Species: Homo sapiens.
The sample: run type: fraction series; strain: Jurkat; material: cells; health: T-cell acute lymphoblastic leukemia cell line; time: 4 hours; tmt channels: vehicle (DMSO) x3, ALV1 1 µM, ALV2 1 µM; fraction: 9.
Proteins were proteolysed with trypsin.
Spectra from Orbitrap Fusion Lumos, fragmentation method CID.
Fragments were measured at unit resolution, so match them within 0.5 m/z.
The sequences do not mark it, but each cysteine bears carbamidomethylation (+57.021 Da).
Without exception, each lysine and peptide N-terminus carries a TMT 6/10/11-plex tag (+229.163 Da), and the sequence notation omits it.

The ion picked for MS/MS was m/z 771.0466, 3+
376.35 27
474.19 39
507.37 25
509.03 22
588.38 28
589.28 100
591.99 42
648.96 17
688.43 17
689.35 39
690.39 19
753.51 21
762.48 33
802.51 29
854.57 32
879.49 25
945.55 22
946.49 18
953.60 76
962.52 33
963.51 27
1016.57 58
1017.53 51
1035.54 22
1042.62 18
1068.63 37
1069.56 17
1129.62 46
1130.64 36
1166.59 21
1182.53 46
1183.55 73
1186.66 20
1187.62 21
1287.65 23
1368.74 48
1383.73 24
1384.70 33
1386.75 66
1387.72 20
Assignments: 588.38 [y4+], 689.35 [y5+], 802.51 [y6+], 962.52 [y7+], 1182.53 [y9+], 591.99 [y9++], 945.55 [b6+], 1016.57 [b7+], 509.03 [b7++], 1129.62 [b8+], 1186.66 [b9+], 690.39 [y5+ 13C], 1130.64 [b8+ 13C]
Top candidate: IQETEDAIGYCLTFEHR
Confidence in the match: 99%
PTMs: only the fixed ones
Molecular formula: C98[13C]4H156N25[15N]O33S
Monoisotopic mass: 2310.1153 Da
Precursor mass error: +1.1 ppm
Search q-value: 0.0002
From protein: Protein phosphatase 1 regulatory subunit 15B (PPP1R15B, Q5SWA1)
Residues: 676-692
Organism: Homo sapiens
Measured neutral mass: 2310.118 Da
Residues whose order the peaks leave open: I1-D6, F14-R17